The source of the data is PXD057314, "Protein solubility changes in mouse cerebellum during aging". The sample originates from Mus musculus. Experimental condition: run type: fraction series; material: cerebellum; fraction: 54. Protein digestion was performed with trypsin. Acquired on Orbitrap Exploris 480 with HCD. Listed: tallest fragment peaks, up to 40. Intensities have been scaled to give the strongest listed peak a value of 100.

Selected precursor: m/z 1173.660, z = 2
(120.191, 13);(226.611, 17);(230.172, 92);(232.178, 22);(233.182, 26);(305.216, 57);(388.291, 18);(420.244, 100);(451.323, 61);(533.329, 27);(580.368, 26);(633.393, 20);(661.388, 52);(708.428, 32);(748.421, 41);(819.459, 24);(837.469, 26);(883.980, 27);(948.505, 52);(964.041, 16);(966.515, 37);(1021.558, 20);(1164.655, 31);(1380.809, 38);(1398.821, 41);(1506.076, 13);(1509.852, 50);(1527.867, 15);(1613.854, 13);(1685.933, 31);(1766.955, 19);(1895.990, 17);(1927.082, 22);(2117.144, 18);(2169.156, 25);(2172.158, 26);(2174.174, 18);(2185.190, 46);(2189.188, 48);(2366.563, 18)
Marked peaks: 305.216 (whole tag); 420.244 (b1); 451.323 (y1); 533.329 (b2); 580.368 (y2); 633.393 (a3); 661.388 (b3); 708.428 (y3); 748.421 (b4); 819.459 (b5); 837.469 (y4); 883.980 (b10 2+); 948.505 (b6); 964.041 (y11 2+); 966.515 (y5); 1164.655 (precursor-H2O 2+); 1380.809 (b7); 1398.821 (y6); 1509.852 (b8); 1527.867 (y7); 1685.933 (y9); 1766.955 (b10); 1895.990 (b11); 1927.082 (y11)
Plausible peptides:
* [+304.2071]-DLQSAEK[+304.2071]EEQEK[+304.2071], 99%
Elemental formula: C82[13C]21H171N19[15N]6O35; Calculated mass: 2345.2896 Da; Explained intensity: 67%; Protein: Synaptotagmin-1 (Syt1, P46096); Residues the ladder does not order: none